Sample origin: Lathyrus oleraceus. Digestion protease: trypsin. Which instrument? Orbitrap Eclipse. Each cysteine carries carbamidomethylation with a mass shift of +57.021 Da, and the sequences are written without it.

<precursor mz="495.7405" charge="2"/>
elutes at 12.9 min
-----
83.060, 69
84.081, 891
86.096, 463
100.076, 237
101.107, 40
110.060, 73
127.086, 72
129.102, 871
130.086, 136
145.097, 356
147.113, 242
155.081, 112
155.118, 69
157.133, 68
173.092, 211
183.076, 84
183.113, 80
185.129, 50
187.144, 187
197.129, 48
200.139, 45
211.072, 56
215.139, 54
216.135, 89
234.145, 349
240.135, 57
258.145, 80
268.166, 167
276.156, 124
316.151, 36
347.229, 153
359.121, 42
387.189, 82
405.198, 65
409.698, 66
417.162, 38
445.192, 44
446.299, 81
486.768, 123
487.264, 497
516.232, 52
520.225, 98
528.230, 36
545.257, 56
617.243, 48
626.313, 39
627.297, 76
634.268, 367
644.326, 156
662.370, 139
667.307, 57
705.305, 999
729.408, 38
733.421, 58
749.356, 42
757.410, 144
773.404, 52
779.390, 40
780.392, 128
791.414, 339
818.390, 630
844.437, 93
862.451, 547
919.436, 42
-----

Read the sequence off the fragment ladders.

Precursor at m/z 495.7405 and 2+, hence neutral mass 989.466 Da.

Reading from the C-terminal end, the y series starts at water plus a proton (19.018):
y1 147.113: +128.095 = K
y2 276.156: +129.043 = E
y3 405.198: +129.042 = E
y4 520.225: +115.027 = D
y5 634.268: +114.043 = N
y6 705.305: +71.037 = A
y7 818.390: +113.085 = L/I
y8 919.436: +101.046 = T
MH+ exceeds the last y ion by 71.04, corresponding to A

ATLANDEEK, calculated mass 989.467 Da, is the peptide that was matched. The mass differences alone cannot distinguish L from I.

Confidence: high
Labelled peaks: 84.08 is immonium K-NH3; 86.10 is immonium L/I; 101.11 is immonium K; 129.10 is y1-H2O+; 130.09 is y1-NH3+; 145.10 is a2+; 147.11 is y1+; 155.08 is b2-H2O+; 173.09 is b2+; 258.15 is y2-H2O+; 268.17 is b3-H2O+; 276.16 is y2+; 359.12 is NDE internal; 387.19 is y3-H2O+; 405.20 is y3+; 409.70 is y7++; 520.23 is y4+; 617.24 is y5-NH3+; 634.27 is y5+; 705.31 is y6+; 818.39 is y7+; 919.44 is y8+
Probably mixed in: KAESEVLSK/2 at m/z 495.78, with 200.14 is b2+; 234.15 is y2+; 347.23 is y3+; 446.30 is y4+; 545.26 is b5+; 644.33 is b6+; 662.37 is y6+; 757.41 is b7+; 791.41 is y7+; 844.44 is b8+; 862.45 is y8+